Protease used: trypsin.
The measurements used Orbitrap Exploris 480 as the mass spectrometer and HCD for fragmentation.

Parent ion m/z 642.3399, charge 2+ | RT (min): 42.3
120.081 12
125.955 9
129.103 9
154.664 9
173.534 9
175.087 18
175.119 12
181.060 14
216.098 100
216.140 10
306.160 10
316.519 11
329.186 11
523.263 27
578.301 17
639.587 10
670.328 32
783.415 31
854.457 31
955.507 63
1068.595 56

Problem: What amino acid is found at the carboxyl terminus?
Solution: Arginine (R).

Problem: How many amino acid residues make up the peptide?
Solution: Residue count: 11.

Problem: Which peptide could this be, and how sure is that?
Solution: SQLTALFGQYR - near certain

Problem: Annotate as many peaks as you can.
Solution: 120.081 (imm F) | 175.119 (y1) | 216.098 (b2) | 329.186 (b3) | 523.263 (y4) | 670.328 (y5) | 783.415 (y6) | 854.457 (y7) | 955.507 (y8) | 1068.595 (y9)